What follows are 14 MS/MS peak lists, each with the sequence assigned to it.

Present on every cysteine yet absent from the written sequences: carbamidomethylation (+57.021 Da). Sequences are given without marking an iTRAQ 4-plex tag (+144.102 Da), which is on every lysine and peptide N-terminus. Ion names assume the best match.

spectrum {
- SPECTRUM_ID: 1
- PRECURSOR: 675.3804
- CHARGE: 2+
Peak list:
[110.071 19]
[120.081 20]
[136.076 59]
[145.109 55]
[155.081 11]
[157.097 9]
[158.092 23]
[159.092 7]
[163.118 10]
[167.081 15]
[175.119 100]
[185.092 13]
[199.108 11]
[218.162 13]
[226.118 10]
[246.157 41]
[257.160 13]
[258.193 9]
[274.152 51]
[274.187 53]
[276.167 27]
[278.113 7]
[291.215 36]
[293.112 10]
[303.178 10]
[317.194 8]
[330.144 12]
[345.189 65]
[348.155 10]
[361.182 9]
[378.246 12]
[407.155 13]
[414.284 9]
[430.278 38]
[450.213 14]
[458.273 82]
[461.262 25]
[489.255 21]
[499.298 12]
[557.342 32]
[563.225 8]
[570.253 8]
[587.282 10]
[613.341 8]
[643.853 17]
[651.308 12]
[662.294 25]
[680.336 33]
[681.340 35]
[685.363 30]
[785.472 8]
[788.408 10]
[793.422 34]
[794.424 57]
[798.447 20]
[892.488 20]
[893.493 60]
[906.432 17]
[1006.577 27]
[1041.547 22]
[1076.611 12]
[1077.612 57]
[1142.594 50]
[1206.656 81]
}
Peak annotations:
- 136.076: Y immonium
- 145.109: whole tag
- 158.092: y1-NH3
- 175.119: y1
- 246.157: a1
- 257.160: y2-NH3
- 274.152: b1
- 274.187: y2
- 278.113: int GGY
- 293.112: int YE
- 317.194: a2
- 345.189: b2
- 407.155: int GGYE
- 430.278: a3
- 458.273: b3
- 557.342: b4
- 680.336: y6
- 793.422: y7
- 892.488: y8
- 1076.611: y10
Best match: EALVLGGYEVR, 0.99
Chemical formula: C58[13C]3H100N15[15N]O18

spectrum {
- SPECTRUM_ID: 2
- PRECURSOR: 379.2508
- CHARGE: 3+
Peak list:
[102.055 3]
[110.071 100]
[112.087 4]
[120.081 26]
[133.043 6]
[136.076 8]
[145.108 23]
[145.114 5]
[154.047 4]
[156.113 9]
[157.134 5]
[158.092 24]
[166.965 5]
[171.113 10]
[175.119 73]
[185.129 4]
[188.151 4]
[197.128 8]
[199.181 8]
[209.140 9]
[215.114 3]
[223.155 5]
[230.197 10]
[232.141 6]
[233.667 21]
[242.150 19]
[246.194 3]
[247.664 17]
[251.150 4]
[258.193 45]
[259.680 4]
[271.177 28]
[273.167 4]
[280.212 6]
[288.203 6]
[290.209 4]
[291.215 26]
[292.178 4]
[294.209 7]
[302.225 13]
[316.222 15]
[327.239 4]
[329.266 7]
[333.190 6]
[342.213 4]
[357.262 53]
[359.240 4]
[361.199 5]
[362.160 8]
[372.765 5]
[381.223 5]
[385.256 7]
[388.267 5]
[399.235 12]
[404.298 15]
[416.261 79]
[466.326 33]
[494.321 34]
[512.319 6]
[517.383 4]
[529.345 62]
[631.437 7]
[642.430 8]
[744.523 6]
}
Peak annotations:
- 110.071: H immonium
- 112.087: R-NH3 immonium
- 145.108: whole tag
- 157.134: int AL-CO
- 158.092: y1-NH3
- 171.113: int IG
- 175.119: y1
- 185.129: int AL
- 223.155: int HI-CO
- 230.197: a1
- 242.150: int IGA
- 247.664: b3 2+
- 251.150: int HI
- 258.193: b1
- 271.177: y2-NH3
- 288.203: y2
- 329.266: a2
- 342.213: y3-NH3
- 357.262: b2
- 359.240: y3
- 399.235: y4-NH3
- 416.261: y4
- 466.326: a3
- 494.321: b3
- 512.319: y5-NH3
- 529.345: y5
- 642.430: y6
Best match: LVHIIGALR, 0.99
Chemical formula: C50[13C]3H94N15[15N]O11

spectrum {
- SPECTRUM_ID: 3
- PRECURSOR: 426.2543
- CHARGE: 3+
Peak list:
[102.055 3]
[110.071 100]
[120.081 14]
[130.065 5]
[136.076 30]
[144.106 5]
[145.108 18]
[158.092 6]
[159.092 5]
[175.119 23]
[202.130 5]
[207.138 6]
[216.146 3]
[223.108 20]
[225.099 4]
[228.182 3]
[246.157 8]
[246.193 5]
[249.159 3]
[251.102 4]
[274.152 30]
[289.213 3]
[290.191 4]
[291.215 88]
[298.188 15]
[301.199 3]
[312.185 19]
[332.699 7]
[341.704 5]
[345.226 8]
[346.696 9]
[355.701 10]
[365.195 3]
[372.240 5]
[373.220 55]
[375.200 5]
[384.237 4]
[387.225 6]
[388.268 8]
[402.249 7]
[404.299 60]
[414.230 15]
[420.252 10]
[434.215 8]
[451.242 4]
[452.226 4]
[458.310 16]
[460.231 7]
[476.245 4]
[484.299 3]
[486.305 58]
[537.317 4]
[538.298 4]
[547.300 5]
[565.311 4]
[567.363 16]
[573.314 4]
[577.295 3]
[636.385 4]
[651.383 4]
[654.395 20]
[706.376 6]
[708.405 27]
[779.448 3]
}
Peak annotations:
- 102.055: E immonium
- 110.071: H immonium
- 136.076: Y immonium
- 145.108: whole tag
- 223.108: int SY-CO
- 225.099: int HS
- 246.157: a1
- 251.102: int SY
- 274.152: b1
- 291.215: y1
- 312.185: b4 2+
- 345.226: a2
- 346.696: b5-H2O 2+
- 355.701: b5 2+
- 373.220: b2
- 387.225: y5-H2O 2+
- 404.299: y2
- 420.252: precursor-H2O 3+
- 458.310: a3
- 486.305: b3
- 567.363: y3
- 636.385: y4-H2O
- 654.395: y4
Best match: EVLHSYLK, 0.99
Chemical formula: C54[13C]6H97N13[15N]2O15

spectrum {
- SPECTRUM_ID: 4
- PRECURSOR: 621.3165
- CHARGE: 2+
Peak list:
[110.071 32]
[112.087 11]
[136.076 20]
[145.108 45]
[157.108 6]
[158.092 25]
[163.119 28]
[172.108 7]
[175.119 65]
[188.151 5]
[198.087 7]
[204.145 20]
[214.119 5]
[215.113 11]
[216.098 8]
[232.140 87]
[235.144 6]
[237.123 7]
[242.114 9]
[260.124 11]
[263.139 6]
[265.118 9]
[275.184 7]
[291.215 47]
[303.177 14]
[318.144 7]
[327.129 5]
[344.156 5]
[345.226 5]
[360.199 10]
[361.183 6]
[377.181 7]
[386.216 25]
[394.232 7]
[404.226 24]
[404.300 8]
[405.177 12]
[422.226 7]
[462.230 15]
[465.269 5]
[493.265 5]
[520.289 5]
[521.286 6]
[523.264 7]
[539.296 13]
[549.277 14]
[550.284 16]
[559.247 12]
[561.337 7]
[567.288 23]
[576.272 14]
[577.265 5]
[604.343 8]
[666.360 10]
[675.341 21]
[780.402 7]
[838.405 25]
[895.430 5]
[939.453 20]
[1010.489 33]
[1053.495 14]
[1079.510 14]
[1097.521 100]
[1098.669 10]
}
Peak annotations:
- 112.087: R-NH3 immonium
- 136.076: Y immonium
- 145.108: whole tag
- 157.108: y1-H2O
- 158.092: y1-NH3
- 175.119: y1
- 198.087: int NT-H2O
- 204.145: a1
- 214.119: int VN
- 215.113: y2-NH3
- 216.098: int NT
- 232.140: b1
- 235.144: int YV-CO
- 237.123: int TY-CO
- 263.139: int YV
- 265.118: int TY
- 275.184: a2
- 303.177: b2
- 344.156: y3-NH3
- 361.183: y3
- 377.181: int YVN
- 386.216: b3-H2O
- 404.226: b3
- 462.230: y4
- 539.296: a4
- 549.277: b4-H2O
- 559.247: y5-NH3
- 567.288: b4
- 576.272: y5
- 666.360: b5
- 675.341: y6
- 780.402: b6
- 838.405: y7
- 939.453: y8
- 1010.489: b8
Best match: SATYVNTEGR, 0.99
Chemical formula: C49[13C]3H84N15[15N]O19

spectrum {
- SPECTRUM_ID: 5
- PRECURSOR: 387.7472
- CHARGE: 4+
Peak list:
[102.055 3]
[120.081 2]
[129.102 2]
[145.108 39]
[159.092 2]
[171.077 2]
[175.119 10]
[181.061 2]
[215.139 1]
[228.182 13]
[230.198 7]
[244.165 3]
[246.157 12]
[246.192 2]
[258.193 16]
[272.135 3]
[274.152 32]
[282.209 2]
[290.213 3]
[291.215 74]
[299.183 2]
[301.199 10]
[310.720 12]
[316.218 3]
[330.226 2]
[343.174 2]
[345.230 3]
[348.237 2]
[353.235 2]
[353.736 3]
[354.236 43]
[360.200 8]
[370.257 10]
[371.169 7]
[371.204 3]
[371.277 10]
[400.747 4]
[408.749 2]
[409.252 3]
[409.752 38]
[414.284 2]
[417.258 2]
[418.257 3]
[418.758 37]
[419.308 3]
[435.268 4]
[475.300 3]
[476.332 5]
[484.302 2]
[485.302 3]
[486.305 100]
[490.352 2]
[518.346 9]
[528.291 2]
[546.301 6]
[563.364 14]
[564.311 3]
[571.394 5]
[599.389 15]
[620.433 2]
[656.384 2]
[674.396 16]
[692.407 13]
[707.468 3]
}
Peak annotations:
- 102.055: E immonium
- 145.108: whole tag
- 230.198: a1
- 258.193: b1
- 282.209: y2 2+
- 291.215: y1
- 310.720: y3 2+
- 330.226: int GK
- 345.230: y4-H2O 2+
- 354.236: y4 2+
- 371.277: b2
- 409.752: y5-H2O 2+
- 417.258: int SGK
- 418.758: y5 2+
- 475.300: y6 2+
- 486.305: b3
- 546.301: int ESGK
- 571.394: a4
- 599.389: b4
- 620.433: y3
- 707.468: y4
Best match: ILDLIESGKK, 0.99
Chemical formula: C62[13C]9H126N15[15N]3O19

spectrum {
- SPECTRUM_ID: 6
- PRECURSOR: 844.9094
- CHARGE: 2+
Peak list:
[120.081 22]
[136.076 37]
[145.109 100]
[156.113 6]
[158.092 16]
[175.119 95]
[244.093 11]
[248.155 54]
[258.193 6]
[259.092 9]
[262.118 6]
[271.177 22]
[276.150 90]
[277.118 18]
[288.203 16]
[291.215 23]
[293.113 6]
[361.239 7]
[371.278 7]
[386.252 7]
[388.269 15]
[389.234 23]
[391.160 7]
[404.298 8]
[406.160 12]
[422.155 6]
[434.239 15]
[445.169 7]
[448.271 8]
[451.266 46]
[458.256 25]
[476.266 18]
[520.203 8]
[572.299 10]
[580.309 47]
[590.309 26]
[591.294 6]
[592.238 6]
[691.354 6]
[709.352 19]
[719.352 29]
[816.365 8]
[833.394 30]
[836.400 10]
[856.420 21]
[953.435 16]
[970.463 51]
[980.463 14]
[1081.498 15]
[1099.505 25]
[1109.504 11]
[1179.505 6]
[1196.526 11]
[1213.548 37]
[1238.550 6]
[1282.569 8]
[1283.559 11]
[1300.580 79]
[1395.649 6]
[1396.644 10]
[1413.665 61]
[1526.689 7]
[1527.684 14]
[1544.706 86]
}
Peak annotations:
- 120.081: F immonium
- 136.076: Y immonium
- 145.109: whole tag
- 158.092: y1-NH3
- 175.119: y1
- 244.093: int NE
- 248.155: a1
- 259.092: int EE
- 262.118: int NF
- 271.177: y2-NH3
- 276.150: b1
- 277.118: int FE
- 288.203: y2
- 293.113: int EY
- 361.239: a2
- 389.234: b2
- 391.160: int ENF
- 406.160: int FEE
- 422.155: int EEY
- 434.239: y3-NH3
- 445.169: int SNEN
- 448.271: a3
- 451.266: y3
- 458.256: b3-H2O
- 476.266: b3
- 520.203: int ENFE
- 572.299: b4-H2O
- 580.309: y4
- 590.309: b4
- 691.354: a5
- 709.352: y5
- 719.352: b5
- 816.365: b6-NH3
- 833.394: b6
- 836.400: precursor-NH3 2+
- 856.420: y6
- 953.435: y7-NH3
- 970.463: y7
- 980.463: b7
- 1081.498: y8-H2O
- 1099.505: y8
- 1109.504: b8
- 1196.526: y9-NH3
- 1213.548: y9
- 1238.550: b9
- 1282.569: y10-H2O
- 1283.559: y10-NH3
- 1300.580: y10
- 1395.649: y11-H2O
- 1396.644: y11-NH3
- 1413.665: y11
Best match: MLSNENFEEYLR, 0.99
Chemical formula: C71[13C]3H113N18[15N]O24S

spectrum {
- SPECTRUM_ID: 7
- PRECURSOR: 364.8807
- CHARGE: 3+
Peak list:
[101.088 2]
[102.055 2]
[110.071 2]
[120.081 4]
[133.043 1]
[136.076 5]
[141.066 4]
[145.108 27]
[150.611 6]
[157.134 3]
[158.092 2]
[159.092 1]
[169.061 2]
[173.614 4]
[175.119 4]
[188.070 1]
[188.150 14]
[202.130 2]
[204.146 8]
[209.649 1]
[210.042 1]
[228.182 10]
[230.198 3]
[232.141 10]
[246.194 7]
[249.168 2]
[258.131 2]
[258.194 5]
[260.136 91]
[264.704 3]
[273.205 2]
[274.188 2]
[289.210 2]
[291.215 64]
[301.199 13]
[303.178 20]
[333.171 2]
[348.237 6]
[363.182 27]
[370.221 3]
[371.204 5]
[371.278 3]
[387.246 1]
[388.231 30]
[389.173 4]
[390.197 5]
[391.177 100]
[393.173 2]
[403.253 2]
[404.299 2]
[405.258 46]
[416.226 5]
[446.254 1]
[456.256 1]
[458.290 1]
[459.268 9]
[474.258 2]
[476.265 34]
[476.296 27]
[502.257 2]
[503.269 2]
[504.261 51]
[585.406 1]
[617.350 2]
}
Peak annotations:
- 145.108: whole tag
- 232.141: a1
- 260.136: b1
- 273.205: y1-H2O
- 274.188: y1-NH3
- 291.215: y1
- 363.182: a2
- 387.246: y2-H2O
- 388.231: y2-NH3
- 391.177: b2
- 405.258: y2
- 459.268: y3-NH3
- 476.265: a3
- 476.296: y3
- 504.261: b3
- 617.350: b4
Best match: DMLLANK, 0.99
Chemical formula: C42[13C]6H85N11[15N]2O13S

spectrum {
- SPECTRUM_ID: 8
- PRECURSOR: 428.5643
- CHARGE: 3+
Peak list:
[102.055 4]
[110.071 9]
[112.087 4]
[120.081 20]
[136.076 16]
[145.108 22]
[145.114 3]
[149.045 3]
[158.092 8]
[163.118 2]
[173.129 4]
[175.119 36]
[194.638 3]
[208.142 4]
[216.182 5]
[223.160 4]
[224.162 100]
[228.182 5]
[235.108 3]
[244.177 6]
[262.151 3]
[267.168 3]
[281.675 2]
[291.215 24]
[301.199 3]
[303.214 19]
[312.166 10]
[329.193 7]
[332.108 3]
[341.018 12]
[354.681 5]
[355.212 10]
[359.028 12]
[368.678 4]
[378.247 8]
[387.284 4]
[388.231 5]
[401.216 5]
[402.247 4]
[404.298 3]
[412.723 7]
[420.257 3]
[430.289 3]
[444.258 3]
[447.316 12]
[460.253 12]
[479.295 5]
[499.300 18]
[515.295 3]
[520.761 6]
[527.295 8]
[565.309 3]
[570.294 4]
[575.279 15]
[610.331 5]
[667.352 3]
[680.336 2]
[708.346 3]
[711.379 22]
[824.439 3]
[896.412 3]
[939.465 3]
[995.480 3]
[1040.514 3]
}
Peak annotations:
- 112.087: R-NH3 immonium
- 120.081: F immonium
- 145.108: whole tag
- 158.092: y1-NH3
- 175.119: y1
- 216.182: a1
- 224.162: y2 2+
- 244.177: b1
- 281.675: y3 2+
- 332.108: int TDD
- 355.212: y4 2+
- 388.231: int DK
- 412.723: y5 2+
- 430.289: y2-NH3
- 447.316: y2
- 460.253: b3
- 520.761: y7 2+
- 575.279: b4
- 824.439: y5
- 939.465: y6
- 1040.514: y7
Best match: VTDDFDKR, 0.99
Chemical formula: C50[13C]6H90N14[15N]2O18

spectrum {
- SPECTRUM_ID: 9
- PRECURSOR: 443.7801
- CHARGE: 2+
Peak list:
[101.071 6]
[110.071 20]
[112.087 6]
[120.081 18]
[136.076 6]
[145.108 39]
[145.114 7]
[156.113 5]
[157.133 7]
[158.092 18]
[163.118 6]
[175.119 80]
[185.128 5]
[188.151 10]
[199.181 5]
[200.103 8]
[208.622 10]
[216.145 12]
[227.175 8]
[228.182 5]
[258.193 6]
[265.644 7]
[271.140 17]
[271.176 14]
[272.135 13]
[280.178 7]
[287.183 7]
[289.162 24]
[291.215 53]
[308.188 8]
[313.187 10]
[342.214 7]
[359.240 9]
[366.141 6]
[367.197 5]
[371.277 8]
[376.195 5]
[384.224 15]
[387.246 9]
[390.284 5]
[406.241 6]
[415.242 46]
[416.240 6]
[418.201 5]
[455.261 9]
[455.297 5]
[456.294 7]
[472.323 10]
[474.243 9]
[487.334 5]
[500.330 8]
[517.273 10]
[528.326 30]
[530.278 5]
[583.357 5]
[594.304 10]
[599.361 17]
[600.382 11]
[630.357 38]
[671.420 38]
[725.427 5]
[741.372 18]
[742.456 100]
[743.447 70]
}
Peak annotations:
- 101.071: Q immonium
- 112.087: R-NH3 immonium
- 145.108: whole tag
- 158.092: y1-NH3
- 175.119: y1
- 188.151: a1
- 216.145: b1
- 271.176: y2-NH3
- 287.183: b2
- 313.187: int AQL
- 342.214: y3-NH3
- 359.240: y3
- 384.224: int AQLA
- 387.246: a3
- 415.242: b3
- 455.297: y4-NH3
- 472.323: y4
- 500.330: a4
- 528.326: b4
- 583.357: y5-NH3
- 599.361: b5
- 600.382: y5
- 671.420: y6
Best match: AAQLAIR, 0.90
Chemical formula: C36[13C]3H71N12[15N]O10

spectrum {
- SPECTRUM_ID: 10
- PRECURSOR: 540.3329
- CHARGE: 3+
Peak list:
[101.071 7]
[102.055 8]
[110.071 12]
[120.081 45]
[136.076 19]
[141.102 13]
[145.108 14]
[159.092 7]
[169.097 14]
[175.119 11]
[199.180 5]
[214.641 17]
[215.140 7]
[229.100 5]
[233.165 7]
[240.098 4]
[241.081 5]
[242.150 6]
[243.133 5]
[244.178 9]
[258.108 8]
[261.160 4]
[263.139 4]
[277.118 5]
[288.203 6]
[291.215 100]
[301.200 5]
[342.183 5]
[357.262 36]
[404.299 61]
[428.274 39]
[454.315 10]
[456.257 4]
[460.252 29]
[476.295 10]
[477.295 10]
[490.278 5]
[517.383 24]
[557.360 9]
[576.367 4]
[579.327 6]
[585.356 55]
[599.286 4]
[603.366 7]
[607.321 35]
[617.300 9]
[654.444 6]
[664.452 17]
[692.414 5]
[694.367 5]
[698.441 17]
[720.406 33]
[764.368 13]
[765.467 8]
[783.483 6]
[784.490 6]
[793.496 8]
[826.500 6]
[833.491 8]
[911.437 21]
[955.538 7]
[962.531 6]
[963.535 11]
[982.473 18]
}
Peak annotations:
- 101.071: Q immonium
- 102.055: E immonium
- 120.081: F immonium
- 145.108: whole tag
- 229.100: int PM
- 233.165: int FI-CO
- 240.098: int QE-H2O
- 242.150: int LQ
- 244.178: b1
- 258.108: int QE
- 261.160: int FI
- 277.118: int EF
- 291.215: y1
- 342.183: int IPM
- 357.262: b2
- 404.299: y2
- 454.315: b3
- 517.383: y3
- 557.360: a4
- 585.356: b4
- 599.286: int PMLQE
- 664.452: y4
- 698.441: b5
- 793.496: y5
- 826.500: b6
- 955.538: b7
Best match: VIPMLQEFIIK, 0.99
Chemical formula: C72[13C]6H131N15[15N]2O17S

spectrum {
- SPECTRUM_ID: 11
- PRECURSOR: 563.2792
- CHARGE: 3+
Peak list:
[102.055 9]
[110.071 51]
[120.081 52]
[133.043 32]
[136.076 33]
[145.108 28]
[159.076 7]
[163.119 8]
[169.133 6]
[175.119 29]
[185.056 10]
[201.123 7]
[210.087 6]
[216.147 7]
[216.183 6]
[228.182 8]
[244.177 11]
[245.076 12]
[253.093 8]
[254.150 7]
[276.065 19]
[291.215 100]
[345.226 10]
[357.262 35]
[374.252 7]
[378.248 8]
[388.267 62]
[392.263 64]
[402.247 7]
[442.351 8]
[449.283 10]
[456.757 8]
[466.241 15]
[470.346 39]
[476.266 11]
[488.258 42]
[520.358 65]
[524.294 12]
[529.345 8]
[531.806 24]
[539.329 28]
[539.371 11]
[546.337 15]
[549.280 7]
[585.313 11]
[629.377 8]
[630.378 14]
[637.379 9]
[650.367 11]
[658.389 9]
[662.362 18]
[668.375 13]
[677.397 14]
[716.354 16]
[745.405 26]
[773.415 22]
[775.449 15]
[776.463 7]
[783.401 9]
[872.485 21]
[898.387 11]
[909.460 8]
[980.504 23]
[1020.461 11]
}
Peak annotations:
- 102.055: E immonium
- 120.081: F immonium
- 133.043: C(cam) immonium
- 145.108: whole tag
- 216.183: a1
- 244.177: b1
- 291.215: y1
- 357.262: b2
- 374.252: y2-H2O
- 392.263: y2
- 442.351: a3
- 470.346: b3
- 539.329: y3
- 630.378: b4
- 650.367: y4-H2O
- 668.375: y4
- 745.405: b5
- 783.401: y5
- 1020.461: b7
Best match: VLLCDCDEFTK, 0.99
Chemical formula: C67[13C]6H118N16[15N]2O23S2

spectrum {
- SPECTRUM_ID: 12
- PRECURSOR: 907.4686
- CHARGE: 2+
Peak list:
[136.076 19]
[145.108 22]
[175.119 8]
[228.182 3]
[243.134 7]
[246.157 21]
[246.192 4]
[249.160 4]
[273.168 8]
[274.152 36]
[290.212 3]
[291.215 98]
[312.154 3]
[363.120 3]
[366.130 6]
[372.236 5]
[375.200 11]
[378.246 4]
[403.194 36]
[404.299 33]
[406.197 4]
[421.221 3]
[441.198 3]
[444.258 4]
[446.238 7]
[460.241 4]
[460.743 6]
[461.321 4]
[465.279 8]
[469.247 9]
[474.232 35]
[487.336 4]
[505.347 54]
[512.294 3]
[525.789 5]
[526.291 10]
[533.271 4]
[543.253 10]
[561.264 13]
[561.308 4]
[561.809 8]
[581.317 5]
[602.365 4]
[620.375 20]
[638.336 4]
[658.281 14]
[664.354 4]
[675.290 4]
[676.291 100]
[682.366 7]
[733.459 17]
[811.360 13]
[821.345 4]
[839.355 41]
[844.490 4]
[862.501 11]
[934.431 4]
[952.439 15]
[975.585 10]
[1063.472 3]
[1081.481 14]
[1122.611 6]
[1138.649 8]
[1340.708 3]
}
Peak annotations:
- 136.076: Y immonium
- 145.108: whole tag
- 243.134: int LE
- 246.157: a1
- 274.152: b1
- 291.215: y1
- 366.130: int SDY
- 375.200: a2
- 403.194: b2
- 404.299: y2
- 406.197: int YLE
- 446.238: a3
- 474.232: b3
- 487.336: y3-H2O
- 505.347: y3
- 533.271: a4
- 543.253: b4-H2O
- 561.264: b4
- 602.365: y4-H2O
- 620.375: y4
- 658.281: b5-H2O
- 676.291: b5
- 733.459: y5
- 811.360: a6
- 821.345: b6-H2O
- 839.355: b6
- 844.490: y6-H2O
- 862.501: y6
- 934.431: b7-H2O
- 952.439: b7
- 975.585: y7
- 1063.472: b8-H2O
- 1081.481: b8
- 1138.649: y8
- 1340.708: y10
Best match: EEASDYLELDTIK, 0.99
Chemical formula: C74[13C]6H128N16[15N]2O29

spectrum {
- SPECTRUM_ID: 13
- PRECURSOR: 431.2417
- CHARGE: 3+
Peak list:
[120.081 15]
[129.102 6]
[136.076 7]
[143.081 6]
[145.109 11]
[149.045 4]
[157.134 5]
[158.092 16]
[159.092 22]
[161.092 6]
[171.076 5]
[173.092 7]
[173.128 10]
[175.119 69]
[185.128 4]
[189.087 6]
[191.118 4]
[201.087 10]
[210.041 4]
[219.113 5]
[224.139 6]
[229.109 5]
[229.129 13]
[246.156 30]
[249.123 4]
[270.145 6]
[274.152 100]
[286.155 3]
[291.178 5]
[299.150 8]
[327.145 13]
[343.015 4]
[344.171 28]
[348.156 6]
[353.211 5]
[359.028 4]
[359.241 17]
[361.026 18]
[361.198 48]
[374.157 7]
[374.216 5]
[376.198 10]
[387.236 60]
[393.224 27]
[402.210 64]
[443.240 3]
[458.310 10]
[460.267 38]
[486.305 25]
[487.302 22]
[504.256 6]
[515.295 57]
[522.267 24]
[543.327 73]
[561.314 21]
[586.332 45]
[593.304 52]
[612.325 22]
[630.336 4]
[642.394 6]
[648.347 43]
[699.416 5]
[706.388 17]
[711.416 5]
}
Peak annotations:
- 120.081: F immonium
- 145.109: whole tag
- 157.134: int LA-CO
- 158.092: y1-NH3
- 173.092: int AE-CO
- 175.119: y1
- 185.128: int LA
- 191.118: int FA-CO
- 201.087: int AE
- 219.113: int FA
- 229.129: y2-NH3
- 246.156: y2
- 274.152: b1
- 348.156: int AEF
- 374.216: a2
- 376.198: y3-NH3
- 393.224: y3
- 402.210: b2
- 487.302: a3
- 504.256: y4-H2O
- 515.295: b3
- 522.267: y4
- 586.332: b4
- 593.304: y5
- 699.416: b5
- 706.388: y6
Best match: EQLAIAEFAR, 0.99
Chemical formula: C55[13C]3H94N15[15N]O17

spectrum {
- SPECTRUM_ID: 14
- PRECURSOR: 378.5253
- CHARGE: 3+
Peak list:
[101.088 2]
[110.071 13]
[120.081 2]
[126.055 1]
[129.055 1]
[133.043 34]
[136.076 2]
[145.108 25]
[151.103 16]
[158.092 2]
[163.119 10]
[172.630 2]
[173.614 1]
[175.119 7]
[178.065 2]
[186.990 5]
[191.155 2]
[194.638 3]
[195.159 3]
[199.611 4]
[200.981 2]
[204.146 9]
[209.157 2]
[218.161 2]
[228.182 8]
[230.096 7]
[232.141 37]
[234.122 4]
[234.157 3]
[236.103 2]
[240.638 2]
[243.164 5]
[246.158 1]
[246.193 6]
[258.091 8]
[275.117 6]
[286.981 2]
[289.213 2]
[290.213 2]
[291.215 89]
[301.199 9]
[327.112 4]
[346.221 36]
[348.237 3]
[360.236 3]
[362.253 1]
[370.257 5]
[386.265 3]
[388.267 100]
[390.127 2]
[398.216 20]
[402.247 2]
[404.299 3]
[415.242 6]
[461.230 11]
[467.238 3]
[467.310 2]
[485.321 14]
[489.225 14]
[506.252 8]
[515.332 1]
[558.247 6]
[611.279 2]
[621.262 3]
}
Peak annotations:
- 133.043: C(cam) immonium
- 145.108: whole tag
- 194.638: y2 2+
- 204.146: a1
- 230.096: int PC-CO
- 232.141: b1
- 243.164: y3 2+
- 258.091: int PC
- 291.215: y1
- 301.199: a2
- 370.257: y2-H2O
- 388.267: y2
- 461.230: a3
- 467.310: y3-H2O
- 485.321: y3
- 489.225: b3
Best match: SPCCPPK, 0.90
Chemical formula: C42[13C]6H80N12[15N]2O13S2

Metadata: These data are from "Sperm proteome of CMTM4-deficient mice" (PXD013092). The sample was prepared from Mus musculus. Sample details: material: sperm; itraq mix: Cmtm4 knockout and wild type. The proteins had been digested by trypsin. Tandem mass spectra were obtained on Q Exactive.